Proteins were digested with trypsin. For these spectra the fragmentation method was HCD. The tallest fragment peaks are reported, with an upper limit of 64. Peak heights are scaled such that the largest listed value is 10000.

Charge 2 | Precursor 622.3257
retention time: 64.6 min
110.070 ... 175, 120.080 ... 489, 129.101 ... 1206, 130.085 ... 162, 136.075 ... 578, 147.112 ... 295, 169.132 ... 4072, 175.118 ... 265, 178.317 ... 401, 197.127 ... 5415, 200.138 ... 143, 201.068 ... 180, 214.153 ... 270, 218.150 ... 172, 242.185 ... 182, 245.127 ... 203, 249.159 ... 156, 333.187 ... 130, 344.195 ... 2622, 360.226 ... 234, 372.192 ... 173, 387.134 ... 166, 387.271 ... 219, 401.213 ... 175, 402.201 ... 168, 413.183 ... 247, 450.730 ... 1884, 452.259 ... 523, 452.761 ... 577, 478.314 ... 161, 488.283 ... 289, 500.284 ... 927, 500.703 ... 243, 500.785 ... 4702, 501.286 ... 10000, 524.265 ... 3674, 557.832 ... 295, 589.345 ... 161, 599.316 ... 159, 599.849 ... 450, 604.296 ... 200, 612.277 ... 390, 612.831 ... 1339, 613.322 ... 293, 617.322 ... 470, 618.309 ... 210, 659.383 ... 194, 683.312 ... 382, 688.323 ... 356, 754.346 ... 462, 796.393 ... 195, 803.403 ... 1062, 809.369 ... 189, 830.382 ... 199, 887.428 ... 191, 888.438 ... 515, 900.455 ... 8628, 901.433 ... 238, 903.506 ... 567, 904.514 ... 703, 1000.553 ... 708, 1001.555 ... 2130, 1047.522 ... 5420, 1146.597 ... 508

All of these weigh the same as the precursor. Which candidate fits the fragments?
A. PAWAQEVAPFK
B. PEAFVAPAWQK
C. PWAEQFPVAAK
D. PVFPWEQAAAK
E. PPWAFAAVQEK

Candidate D: PVFPWEQAAAK.

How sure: confident
Labelled peaks: 147.112 is y1 +K, 218.150 is y2 +A, 360.226 is y4 +AA, 488.283 is y5 +Q, 617.322 is y6 +E, 803.403 is y7 +W, 402.201 is y7++, 900.455 is y8 +P, 450.730 is y8++, 1047.522 is y9 +F, 524.265 is y9++, 1146.597 is y10 +V, 197.127 is b2 +PV, 344.195 is b3 +F, 129.101 is y1-H2O, 130.085 is y1-NH3, 200.138 is y2-H2O, 599.316 is y6-H2O, 169.132 is a2, 613.322 is precursor-H2O++, 245.127 is internal FP, 413.183 is internal PWE, 612.277 is internal PWEQA, 683.312 is internal PWEQAA, 120.080 is imm F